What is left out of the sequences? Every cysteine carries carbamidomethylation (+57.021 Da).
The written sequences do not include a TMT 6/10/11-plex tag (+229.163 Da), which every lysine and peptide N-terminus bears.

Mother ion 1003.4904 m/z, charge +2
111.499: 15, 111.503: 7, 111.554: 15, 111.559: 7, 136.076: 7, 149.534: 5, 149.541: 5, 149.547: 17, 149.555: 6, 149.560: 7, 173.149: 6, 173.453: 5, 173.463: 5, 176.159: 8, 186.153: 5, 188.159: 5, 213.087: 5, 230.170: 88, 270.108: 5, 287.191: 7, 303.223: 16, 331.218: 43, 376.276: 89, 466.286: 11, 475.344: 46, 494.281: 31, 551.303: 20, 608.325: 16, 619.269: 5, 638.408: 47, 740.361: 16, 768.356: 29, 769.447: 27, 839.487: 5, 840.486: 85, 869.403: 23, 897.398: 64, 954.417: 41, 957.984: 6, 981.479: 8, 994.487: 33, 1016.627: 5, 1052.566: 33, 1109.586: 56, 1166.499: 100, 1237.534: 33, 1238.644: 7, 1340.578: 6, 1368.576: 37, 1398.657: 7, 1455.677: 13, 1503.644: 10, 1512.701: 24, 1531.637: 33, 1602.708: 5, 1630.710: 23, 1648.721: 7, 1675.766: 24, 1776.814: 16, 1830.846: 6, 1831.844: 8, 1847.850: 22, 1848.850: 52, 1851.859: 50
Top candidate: TYGGCEGPDAMYVK
Certainty: very high
Elemental formula: C82[13C]8H138N18[15N]2O27S2
Calculated mass: 2004.9691 Da
Intensity explained: 78%
Cleavages seen: 12 of 13
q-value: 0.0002
Taxon: Homo sapiens
Identified fragments: imm. Y at 136.076 | int. PD at 213.087 | cleaved tag at 230.170 | int. GPD at 270.108 | a_1+ at 303.223 | b_1+ at 331.218 | y_1+ at 376.276 | a_2+ at 466.286 | y_2+ at 475.344 | b_2+ at 494.281 | b_3+ at 551.303 | b_4+ at 608.325 | y_3+ at 638.408 | a_5+ at 740.361 | b_5+ at 768.356 | y_4+ at 769.447 | y_5+ at 840.486 | a_6+ at 869.403 | b_6+ at 897.398 | b_7+ at 954.417 | precursor-H2O++ at 994.487 | y_7+ at 1052.566 | y_8+ at 1109.586 | b_9+ at 1166.499 | b_10+ at 1237.534 | a_11+ at 1340.578 | b_11+ at 1368.576 | y_10+ at 1398.657 | y_11+ at 1455.677 | a_12+ at 1503.644 | y_12+ at 1512.701 | b_12+ at 1531.637 | a_13+ at 1602.708 | b_13+ at 1630.710 | y_13+ at 1675.766

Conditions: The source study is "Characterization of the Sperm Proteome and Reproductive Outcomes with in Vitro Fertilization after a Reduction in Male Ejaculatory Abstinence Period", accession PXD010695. Taxonomy: Homo sapiens. Recorded for this sample: material: sperm from semen; clinical group: normal. The enzyme used for digestion was trypsin. Acquired on Orbitrap Fusion with HCD.